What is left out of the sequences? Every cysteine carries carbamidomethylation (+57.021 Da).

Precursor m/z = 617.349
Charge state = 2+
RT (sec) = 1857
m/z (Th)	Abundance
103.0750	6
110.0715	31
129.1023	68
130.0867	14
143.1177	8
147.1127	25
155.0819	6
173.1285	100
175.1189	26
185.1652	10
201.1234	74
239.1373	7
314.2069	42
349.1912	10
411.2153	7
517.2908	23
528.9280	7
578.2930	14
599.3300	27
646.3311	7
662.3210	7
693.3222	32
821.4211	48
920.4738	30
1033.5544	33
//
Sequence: SILVKDTQAMK, confident
Molecular formula: C53H96N14O17S
Share of listed intensity explained: 79%
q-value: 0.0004
From protein: Pyruvate carboxylase, mitochondrial (PC, P11498)
Protein positions: 1086-1096
Measured neutral mass: 1232.683 Da
Residues whose order the peaks leave open: S1-I2, T7-Q8, A9-M10
Annotated peaks: 173.1285 a2 | 201.1234 b2 | 129.1023 y1-H2O | 821.4211 y7 | 314.2069 b3 | 1033.5544 y9 | 693.3222 y6 | 920.4738 y8 | 147.1127 y1 | 517.2908 y9^2+ | 578.2930 y5 | 130.0867 y1-NH3 | 349.1912 y3 | 411.2153 y7^2+

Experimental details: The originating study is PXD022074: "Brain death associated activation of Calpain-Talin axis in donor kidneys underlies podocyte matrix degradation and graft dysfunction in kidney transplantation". Organism(s): Homo sapiens. Proteins were cut into peptides with trypsin. The mass spectrometer was Q Exactive HF.